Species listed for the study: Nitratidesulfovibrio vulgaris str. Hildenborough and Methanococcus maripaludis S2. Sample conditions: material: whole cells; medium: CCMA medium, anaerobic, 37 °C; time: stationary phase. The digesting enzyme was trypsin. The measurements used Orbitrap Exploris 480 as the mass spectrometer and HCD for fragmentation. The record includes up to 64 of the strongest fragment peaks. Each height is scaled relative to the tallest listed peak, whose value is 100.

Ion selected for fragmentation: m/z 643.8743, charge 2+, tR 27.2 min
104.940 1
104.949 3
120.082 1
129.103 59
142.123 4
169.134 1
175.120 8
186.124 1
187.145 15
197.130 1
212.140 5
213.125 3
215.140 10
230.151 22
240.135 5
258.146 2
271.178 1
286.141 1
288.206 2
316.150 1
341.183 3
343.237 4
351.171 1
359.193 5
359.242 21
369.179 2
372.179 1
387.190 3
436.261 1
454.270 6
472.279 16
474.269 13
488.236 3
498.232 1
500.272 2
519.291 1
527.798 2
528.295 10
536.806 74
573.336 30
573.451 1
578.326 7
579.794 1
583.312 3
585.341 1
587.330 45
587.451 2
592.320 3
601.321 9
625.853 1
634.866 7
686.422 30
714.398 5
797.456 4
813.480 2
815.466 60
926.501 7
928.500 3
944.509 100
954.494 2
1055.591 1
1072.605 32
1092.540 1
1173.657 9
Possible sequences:
1. ITKEEIVDALR | 99%
Modified residues: none
Chemical formula: C56H99N15O19
Calculated monoisotopic mass: 1285.7242 Da
Precursor error: +7.7 ppm
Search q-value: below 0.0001
From protein: Carboxymuconolactone decarboxylase-like domain-containing protein (MMP1156, Q6LY37)
Location: 73-83
Species: Methanococcus maripaludis
Order not shown by the fragments: none
Fragment annotation:
ion	m/z
y1+	175.120
a2+	187.145
b2-H2O+	197.130
int TK-H2O	212.140
b2+	215.140
int TK	230.151
int KE-H2O	240.135
int KE	258.146
y2-NH3+	271.178
int VDA	286.141
y2+	288.206
int TKE-H2O	341.183
b3+	343.237
int TKE	359.193
y3+	359.242
int KEE-H2O	369.179
int EEI	372.179
int KEE	387.190
b4-H2O+	454.270
b4+	472.279
y4+	474.269
int TKEE	488.236
b9++	500.272
y9-H2O++	527.798
y9-NH3++	528.295
y9++	536.806
y5+	573.336
y10-H2O++	578.326
b5-H2O+	583.312
y10++	587.330
b5+	601.321
precursor-H2O++	634.866
y6+	686.422
b6+	714.398
y7-H2O+	797.456
b7+	813.480
y7+	815.466
y8-H2O+	926.501
b8+	928.500
y8+	944.509
y9-NH3+	1055.591
y9+	1072.605
y10+	1173.657